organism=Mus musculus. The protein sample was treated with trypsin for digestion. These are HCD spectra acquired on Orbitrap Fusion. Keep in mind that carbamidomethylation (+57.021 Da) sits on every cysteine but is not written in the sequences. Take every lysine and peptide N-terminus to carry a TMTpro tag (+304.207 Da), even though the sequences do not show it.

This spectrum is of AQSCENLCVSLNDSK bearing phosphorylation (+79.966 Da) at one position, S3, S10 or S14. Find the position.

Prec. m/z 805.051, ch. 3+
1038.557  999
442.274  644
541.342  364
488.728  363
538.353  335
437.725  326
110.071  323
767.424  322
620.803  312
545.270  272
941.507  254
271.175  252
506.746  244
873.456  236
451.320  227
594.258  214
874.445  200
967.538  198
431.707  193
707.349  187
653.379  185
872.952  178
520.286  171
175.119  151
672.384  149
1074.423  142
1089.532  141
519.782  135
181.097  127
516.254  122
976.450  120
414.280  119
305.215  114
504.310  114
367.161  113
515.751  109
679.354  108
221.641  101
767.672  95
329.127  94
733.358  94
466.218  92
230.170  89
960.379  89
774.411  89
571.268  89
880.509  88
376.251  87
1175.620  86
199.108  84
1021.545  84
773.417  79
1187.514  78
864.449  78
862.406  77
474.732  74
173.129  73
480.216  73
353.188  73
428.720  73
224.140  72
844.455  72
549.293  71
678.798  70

Assigned site S3: AQS(ph)CENLCVSLNDSK. S3 accounts for b5 at 960.379, y6 at 967.538 and b6 at 1074.423, which S10 cannot do. S3 accounts for y2 at 538.353, y4 at 767.424 and y6 at 967.538, which S14 cannot do.

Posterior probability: 99%
Peaks accounted for: 305.215 = cleaved tag, 376.251 = b1, 451.320 = y1, 504.310 = b2, 538.353 = y2, 653.379 = y3, 733.358 = b4-98, 767.424 = y4, 862.406 = b5-98, 880.509 = y5, 960.379 = b5, 967.538 = y6, 976.450 = b6-98, 1074.423 = b6, 1089.532 = b7-98, 1187.514 = b7